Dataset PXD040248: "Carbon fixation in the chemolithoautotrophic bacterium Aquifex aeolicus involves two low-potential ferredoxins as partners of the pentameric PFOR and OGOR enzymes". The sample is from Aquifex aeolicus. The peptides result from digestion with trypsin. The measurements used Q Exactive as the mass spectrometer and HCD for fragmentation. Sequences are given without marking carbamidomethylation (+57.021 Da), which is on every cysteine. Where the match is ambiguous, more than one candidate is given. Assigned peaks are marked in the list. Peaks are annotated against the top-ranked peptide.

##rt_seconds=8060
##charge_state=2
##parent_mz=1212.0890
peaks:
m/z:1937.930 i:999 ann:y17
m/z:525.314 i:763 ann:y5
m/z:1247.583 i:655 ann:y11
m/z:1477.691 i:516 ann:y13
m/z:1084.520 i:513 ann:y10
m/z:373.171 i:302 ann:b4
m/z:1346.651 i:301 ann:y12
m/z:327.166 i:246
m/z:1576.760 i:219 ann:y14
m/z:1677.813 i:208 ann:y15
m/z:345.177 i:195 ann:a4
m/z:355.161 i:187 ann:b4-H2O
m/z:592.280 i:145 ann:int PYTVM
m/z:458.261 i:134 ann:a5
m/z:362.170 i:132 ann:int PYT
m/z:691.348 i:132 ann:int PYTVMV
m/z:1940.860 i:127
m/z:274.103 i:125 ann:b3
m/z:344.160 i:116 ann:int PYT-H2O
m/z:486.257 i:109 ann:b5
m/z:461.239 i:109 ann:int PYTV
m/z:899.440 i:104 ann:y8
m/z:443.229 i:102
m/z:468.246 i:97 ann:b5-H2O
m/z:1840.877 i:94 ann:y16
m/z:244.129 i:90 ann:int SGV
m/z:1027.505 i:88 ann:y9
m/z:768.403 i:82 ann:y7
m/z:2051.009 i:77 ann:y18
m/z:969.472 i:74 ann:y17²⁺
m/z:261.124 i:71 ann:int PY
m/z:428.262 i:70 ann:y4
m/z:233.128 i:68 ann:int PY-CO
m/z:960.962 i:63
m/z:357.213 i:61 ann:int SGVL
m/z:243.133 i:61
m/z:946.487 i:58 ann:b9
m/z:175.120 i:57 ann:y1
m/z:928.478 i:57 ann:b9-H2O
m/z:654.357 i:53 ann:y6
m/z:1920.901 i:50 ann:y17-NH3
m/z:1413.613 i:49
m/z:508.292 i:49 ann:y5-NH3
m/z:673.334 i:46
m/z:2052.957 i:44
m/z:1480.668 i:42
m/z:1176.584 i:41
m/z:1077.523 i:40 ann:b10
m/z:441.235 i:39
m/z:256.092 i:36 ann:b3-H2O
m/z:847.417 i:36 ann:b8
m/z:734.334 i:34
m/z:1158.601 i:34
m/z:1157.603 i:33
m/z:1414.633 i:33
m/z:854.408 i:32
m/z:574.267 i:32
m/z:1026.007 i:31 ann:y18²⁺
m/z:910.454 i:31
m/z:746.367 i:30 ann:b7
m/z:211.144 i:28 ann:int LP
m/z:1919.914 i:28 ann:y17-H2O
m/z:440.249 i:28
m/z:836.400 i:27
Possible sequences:
1. ESGVLPYTVMVYGQMNEPPGVR | 99%
Mods: none
Error: -1.1 ppm
Backbone bonds with an ion: 17 of 21
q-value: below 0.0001
Protein: ATP synthase subunit beta (atpD, O67828)
Protein's organism: Aquifex aeolicus
Precursor neutral mass: 2422.163 Da
Residues whose order the peaks leave open: E1-G3, P19-V21